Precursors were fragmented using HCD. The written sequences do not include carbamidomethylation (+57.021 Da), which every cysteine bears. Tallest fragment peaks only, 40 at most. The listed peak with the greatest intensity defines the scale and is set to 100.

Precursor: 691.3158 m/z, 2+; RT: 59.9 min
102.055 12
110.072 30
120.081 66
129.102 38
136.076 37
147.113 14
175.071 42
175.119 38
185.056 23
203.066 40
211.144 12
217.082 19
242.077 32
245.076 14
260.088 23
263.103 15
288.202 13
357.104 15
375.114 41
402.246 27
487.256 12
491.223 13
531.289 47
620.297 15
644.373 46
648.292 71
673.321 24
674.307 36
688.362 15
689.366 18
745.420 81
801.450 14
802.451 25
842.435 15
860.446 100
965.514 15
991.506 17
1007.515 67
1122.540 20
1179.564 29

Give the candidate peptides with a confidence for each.
1. DSGDFDTLENLR 0.99

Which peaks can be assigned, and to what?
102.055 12 imm. E
110.072 30 ?
120.081 66 imm. F
129.102 38 ?
136.076 37 ?
147.113 14 ?
175.071 42 a2
175.119 38 y1
185.056 23 b2-H2O
203.066 40 b2
211.144 12 ?
217.082 19 int(DT)
242.077 32 b3-H2O
245.076 14 ?
260.088 23 b3
263.103 15 int(DF)
288.202 13 y2
357.104 15 b4-H2O
375.114 41 b4
402.246 27 y3
487.256 12 ?
491.223 13 ?
531.289 47 y4
620.297 15 ?
644.373 46 y5
648.292 71 ?
673.321 24 ?
674.307 36 ?
688.362 15 ?
689.366 18 ?
745.420 81 y6
801.450 14 ?
802.451 25 ?
842.435 15 y7-H2O
860.446 100 y7
965.514 15 ?
991.506 17 ?
1007.515 67 y8
1122.540 20 y9
1179.564 29 y10

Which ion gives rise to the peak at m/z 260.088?
The signal at m/z 260.088 is annotated b3: the first 3 residues (DSG), charge 1+.

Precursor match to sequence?
Since the calculated m/z is 691.3151, the error works out to +0.9 ppm.

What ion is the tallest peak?
Identity of m/z 860.446: y7 - the last 7 residues (DTLENLR), charge 1+.

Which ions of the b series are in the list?
b2, b3 and b4.